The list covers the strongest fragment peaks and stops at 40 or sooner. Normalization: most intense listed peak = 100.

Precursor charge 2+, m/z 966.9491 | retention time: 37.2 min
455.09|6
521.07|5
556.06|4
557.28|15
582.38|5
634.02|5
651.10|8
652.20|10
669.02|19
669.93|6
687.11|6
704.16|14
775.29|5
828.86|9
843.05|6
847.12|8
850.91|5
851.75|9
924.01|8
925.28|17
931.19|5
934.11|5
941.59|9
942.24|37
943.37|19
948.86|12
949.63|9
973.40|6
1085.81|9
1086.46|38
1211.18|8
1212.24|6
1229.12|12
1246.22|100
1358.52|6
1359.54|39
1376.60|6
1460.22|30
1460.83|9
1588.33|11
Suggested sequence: TENGATLC(cam)IPTAFC(cam)SYK 99%
Mods: carbamidomethylation on C8 and carbamidomethylation on C14 | Monoisotopic mass: 1931.8757 Da | Explained intensity: 62% | Cleavages seen: 10 of 16 | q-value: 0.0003 | From protein: Glutamine synthetase catalytic region (Amuc_1258, B2URJ8) | Protein's organism: Akkermansia muciniphila | Precursor neutral mass: 1931.884 Da
Fragment assignments:
m/z 557.28: y4
m/z 704.16: y5
m/z 775.29: y6
m/z 973.40: y8
m/z 1086.46: y9
m/z 1246.22: y10
m/z 1359.54: y11
m/z 1460.83: y12
m/z 1588.33: y14
m/z 851.75: y15(2+)
m/z 847.12: b8
m/z 1376.60: b13
m/z 455.09: b5-H2O
m/z 556.06: b6-H2O
m/z 669.02: b7-H2O
m/z 942.24: b9-H2O
m/z 1358.52: b13-H2O
m/z 669.93: b7-H2O 13C

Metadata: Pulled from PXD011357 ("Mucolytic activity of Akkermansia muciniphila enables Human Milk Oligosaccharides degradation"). Sample source (organism): Akkermansia muciniphila ATCC BAA-835. Sample conditions: strain: Muc T (ATCC BAA-835); material: cells; genotype: wild type; medium: basal medium with 0.5% purified mucin; time: 15 h. Digestion of the proteins employed trypsin. The instrument in this experiment was LTQ Orbitrap; ions were fragmented by CID. Fragment tolerance: 0.5 m/z.